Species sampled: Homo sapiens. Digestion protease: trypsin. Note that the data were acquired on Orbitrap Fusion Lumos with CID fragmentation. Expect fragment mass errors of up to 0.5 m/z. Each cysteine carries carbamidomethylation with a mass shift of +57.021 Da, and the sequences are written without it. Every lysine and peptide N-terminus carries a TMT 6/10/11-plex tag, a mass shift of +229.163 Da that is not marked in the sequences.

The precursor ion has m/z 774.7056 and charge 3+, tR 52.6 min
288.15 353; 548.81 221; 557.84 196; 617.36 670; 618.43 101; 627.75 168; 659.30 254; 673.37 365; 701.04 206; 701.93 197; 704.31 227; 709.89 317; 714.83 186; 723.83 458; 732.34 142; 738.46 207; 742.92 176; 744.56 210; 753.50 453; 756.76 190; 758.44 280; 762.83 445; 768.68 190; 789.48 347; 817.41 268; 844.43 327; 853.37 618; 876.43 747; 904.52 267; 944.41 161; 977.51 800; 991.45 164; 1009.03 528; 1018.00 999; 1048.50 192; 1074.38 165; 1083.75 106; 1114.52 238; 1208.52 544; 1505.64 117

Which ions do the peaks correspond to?
288.15 [y2] | 617.36 [y5] | 732.34 [y6] | 789.48 [y7] | 876.43 [y8] | 977.51 [y9] | 1114.52 [y10] | 557.84 [y10 2+] | 709.89 [y13 2+] | 1505.64 [y14] | 753.50 [y14 2+] | 704.31 [b4] | 817.41 [b5] | 904.52 [b6] | 991.45 [b7] | 1048.50 [b8] | 1208.52 [b9] | 673.37 [b10 2+] | 723.83 [b11 2+] | 853.37 [b14 2+] | 1018.00 [b17 2+] | 1074.38 [b18 2+] | 548.81 [y10-H2O 2+] | 701.04 [y13-H2O 2+] | 744.56 [y14-H2O 2+] | 714.83 [b11-H2O 2+] | 758.44 [b12-H2O 2+] | 844.43 [b14-H2O 2+] | 944.41 [b16-H2O 2+] | 1009.03 [b17-H2O 2+] | 768.68 [precursor-H2O 3+] | 618.43 [y5 isotope]

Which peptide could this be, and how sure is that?
SLNCISSGCHTSGDSLELR [99%]

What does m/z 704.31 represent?
The ion b4 accounts for m/z 704.31: the first 4 residues (SLNC), charge 1+.

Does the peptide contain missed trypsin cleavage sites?
It has none.